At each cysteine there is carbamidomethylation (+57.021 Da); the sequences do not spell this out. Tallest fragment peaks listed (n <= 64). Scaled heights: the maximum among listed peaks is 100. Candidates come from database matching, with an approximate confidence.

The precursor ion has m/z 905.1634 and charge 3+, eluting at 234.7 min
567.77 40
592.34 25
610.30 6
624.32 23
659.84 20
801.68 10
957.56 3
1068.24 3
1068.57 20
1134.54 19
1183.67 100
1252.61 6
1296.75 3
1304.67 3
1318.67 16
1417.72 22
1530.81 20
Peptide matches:
#1 VASREEFVTDLAVIPEGATLVLQAGK 0.30
#2 VASREEFVTDIAVIPEGATLVLQAGK 0.30
Precursor neutral mass: 2712.468 Da
Fragment ions (best match):
| m/z | ion |
|---|---|
| 957.56 | y10+ |
| 1183.67 | y12+ |
| 592.34 | y12++ |
| 1296.75 | y13+ |
| 1134.54 | b10+ |
| 567.77 | b10++ |
| 624.32 | b11++ |
| 1318.67 | b12+ |
| 659.84 | b12++ |
| 1417.72 | b13+ |
| 1530.81 | b14+ |

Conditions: Organism of origin: Pseudomonas putida KT2440. Sample conditions: strain: PaW85 (KT2440 isogenic); material: whole cells; genotype: truA deletion; medium: M9 glucose + casamino acids; time: mid-log phase. The proteins were cleaved with trypsin. MS instrument: LTQ Orbitrap XL.